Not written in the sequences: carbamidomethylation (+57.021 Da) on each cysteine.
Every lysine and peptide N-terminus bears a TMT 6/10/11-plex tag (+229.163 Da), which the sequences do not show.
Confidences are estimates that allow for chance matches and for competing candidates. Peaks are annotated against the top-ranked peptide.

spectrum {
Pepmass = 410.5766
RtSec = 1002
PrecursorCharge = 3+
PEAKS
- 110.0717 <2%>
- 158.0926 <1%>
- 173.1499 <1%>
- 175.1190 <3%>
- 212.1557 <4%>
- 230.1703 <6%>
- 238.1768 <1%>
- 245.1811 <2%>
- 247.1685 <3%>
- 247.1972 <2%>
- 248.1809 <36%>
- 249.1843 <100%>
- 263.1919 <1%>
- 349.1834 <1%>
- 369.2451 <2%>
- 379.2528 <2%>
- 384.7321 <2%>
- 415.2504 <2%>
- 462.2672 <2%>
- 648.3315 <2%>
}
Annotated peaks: y1-NH3 at 158.0926, y1 at 175.1190, whole tag at 230.1703, y3 at 349.1834, b5^2+ at 384.7321, y4 at 462.2672, y6 at 648.3315
Possible peptides:
1. RPVGELSSR (highly likely)
Theoretical neutral mass: 1228.7091 Da
Backbone bonds with an ion: 4 of 8
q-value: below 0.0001
Order not shown by the fragments: R1-V3, G4-E5

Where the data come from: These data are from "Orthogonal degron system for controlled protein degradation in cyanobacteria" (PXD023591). Taxonomy: Synechococcus elongatus PCC 7942 = FACHB-805. Recorded for this sample: strain: PCC 7942; method: TMT labelling, nanoLC-MS/MS Q Exactive HF-X, HCD DDA; mixed conditions: uninduced, 2 h induced, 4 h induced degron system (3 replicates each). The peptides come from proteins digested with trypsin.